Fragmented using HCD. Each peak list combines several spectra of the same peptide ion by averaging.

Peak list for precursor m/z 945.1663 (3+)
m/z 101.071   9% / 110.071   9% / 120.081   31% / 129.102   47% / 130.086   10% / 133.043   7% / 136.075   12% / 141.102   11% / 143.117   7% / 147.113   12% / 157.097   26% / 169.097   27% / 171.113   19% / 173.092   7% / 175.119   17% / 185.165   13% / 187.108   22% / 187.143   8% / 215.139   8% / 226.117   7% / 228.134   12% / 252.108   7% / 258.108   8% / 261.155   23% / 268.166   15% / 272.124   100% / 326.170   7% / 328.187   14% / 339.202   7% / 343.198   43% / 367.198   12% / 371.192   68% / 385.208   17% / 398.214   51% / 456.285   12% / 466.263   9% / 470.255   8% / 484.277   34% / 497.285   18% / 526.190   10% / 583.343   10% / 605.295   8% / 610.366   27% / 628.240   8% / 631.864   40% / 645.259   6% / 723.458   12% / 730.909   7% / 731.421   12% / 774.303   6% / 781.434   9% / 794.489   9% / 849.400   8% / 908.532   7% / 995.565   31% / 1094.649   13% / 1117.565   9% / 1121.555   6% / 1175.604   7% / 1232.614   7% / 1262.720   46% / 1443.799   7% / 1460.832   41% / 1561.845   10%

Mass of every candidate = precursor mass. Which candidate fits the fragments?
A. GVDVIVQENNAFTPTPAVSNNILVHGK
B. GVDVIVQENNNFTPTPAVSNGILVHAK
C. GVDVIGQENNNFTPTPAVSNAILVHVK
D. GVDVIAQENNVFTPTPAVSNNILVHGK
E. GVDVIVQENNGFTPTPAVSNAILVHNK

E, i.e. GVDVIVQENNGFTPTPAVSNAILVHNK.

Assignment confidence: 99%
Peak labels:
* 101.071 = Q immonium
* 110.071 = H immonium
* 120.081 = F immonium
* 129.102 = a2
* 130.086 = y1-NH3
* 141.102 = internal-PA-CO
* 143.117 = internal-AV-CO
* 147.113 = y1
* 157.097 = b2
* 169.097 = internal-PA
* 171.113 = internal-AV
* 187.108 = internal-VS
* 228.134 = internal-VQ
* 252.108 = internal-HN
* 258.108 = internal-QE
* 261.155 = y2
* 268.166 = internal-PAV
* 272.124 = b3
* 328.187 = internal-DVI
* 343.198 = a4
* 367.198 = internal-PTPA
* 371.192 = b4
* 398.214 = y3
* 456.285 = a5
* 466.263 = b5-H2O
* 470.255 = internal-IVQE
* 484.277 = b5
* 497.285 = y4
* 583.343 = b6
* 610.366 = y5
* 631.864 = y12++
* 723.458 = y6
* 730.909 = y14++
* 731.421 = y14++ iso1
* 781.434 = y15++
* 794.489 = y7
* 908.532 = y8
* 995.565 = y9
* 1117.565 = y21-NH3++
* 1175.604 = y22++
* 1262.720 = y12
* 1443.799 = y14-NH3
* 1460.832 = y14